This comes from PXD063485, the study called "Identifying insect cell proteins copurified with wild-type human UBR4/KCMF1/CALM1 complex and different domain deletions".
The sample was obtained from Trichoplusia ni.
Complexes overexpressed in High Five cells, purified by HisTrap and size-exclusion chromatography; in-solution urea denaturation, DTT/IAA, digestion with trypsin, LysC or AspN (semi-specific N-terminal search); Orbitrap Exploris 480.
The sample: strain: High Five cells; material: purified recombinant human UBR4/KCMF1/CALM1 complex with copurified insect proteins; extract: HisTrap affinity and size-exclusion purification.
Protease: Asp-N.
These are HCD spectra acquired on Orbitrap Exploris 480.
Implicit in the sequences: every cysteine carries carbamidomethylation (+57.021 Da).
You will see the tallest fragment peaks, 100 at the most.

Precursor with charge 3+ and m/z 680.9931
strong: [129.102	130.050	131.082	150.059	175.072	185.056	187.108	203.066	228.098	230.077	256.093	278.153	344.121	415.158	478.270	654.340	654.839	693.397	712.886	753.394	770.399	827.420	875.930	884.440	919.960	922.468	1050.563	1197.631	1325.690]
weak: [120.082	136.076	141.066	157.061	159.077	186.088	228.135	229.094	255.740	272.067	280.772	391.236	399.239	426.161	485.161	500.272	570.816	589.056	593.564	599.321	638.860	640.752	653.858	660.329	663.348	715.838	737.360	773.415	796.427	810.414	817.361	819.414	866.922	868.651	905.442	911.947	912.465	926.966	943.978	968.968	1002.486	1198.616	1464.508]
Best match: DSANNDVQFKNDSKSIKM
Match confidence: near certain
Next best: none
Calculated mass: 2039.9582 Da; Mass error: -0.4 ppm; Share of listed intensity explained: 62%; Bonds covered: 14 of 17; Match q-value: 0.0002; Stretches of unproven order: D1-S2, N11-D12, S13-K14
Peak identities: 120.082: Imm-F; 131.082: int(SA-CO); 141.066: int(SA-H2O); 150.059: y1; 159.077: int(SA); 175.072: a2; 185.056: b2-H2O; 186.088: int(AN); 203.066: b2; 228.135: int(VQ); 229.094: int(NN); 230.077: int(ND); 256.093: b3-H2O; 278.153: y2; 344.121: int(NND); 391.236: y3; 415.158: int(ANND); 478.270: y4; 485.161: b5-NH3; 599.321: y10 2+; 654.340: y11-H2O 2+; 654.839: y11-NH3 2+; 663.348: y11 2+; 693.397: y6; 712.886: y12 2+; 770.399: y13 2+; 817.361: b15-NH3 2+; 827.420: y14 2+; 875.930: y15-NH3 2+; 884.440: y15 2+; 905.442: y8-NH3; 919.960: y16 2+; 922.468: y8; 1050.563: y9; 1197.631: y10; 1325.690: y11